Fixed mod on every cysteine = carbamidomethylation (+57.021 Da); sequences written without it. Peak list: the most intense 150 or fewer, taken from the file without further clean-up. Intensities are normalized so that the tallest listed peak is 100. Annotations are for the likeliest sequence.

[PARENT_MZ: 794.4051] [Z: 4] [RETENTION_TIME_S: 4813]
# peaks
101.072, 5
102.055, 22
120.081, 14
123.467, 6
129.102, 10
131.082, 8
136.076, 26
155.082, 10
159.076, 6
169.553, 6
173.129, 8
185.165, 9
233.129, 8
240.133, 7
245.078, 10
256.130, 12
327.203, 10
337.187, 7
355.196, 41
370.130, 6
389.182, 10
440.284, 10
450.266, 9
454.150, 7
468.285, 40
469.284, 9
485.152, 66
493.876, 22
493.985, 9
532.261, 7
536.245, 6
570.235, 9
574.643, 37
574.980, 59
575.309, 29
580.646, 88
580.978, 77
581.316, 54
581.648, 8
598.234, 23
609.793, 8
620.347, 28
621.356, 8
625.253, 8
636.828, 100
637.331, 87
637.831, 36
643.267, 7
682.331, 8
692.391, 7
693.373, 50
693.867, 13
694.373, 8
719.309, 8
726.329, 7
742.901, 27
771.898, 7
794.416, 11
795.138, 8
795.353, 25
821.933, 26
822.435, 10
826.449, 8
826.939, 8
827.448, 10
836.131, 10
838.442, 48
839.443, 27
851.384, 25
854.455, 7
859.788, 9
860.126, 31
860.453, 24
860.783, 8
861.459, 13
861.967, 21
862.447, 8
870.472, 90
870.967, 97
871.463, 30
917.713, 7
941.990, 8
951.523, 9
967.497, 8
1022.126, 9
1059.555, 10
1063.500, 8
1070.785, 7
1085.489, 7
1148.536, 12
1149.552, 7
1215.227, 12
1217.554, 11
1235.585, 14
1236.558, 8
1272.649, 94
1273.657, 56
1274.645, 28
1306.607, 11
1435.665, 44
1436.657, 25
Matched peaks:
682.331  y5
1272.649  y11
636.828  y11^2+
693.373  y12^2+
742.901  y13^2+
821.933  y15^2+
870.472  y16^2+
580.646  y16^3+
827.448  y23^3+
859.788  y24^3+
370.130  b3
485.152  b4
598.234  b5
851.384  b7
1148.536  b10
1235.585  b11
1306.607  b12
1435.665  b13
861.967  y16-NH3^2+
1217.554  b11-H2O
609.793  b11-NH3^2+
570.235  a5
131.082  internal SA-CO
155.082  internal PG
159.076  internal SA
245.078  internal ED
256.130  internal PGT
355.196  internal PGTV
101.072  imm Q
102.055  imm E
120.081  imm F
580.978  y16^3+ M+1
581.316  y16^3+ M+2
581.648  y16^3+ M+3
637.331  y11^2+ M+1
637.831  y11^2+ M+2
822.435  y15^2+ M+1
870.967  y16^2+ M+1
871.463  y16^2+ M+2
1273.657  y11 M+1
1436.657  b13 M+1
Candidate sequences:
1. [Gln->pyro-Glu]-QEEDLPRPSISAEPGTVIPLGSHVTFVCR - firm, 99%
Calculated monoisotopic mass: 3173.5815 Da
Source protein: Leukocyte-associated immunoglobulin-like receptor 1 (LAIR1, Q6GTX8)
Organism: Homo sapiens

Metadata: organism=Homo sapiens. Recorded for this sample: clinical group: acute myeloid leukemia; method: Q Exactive LC-MS/MS. Fragment ions were generated by HCD.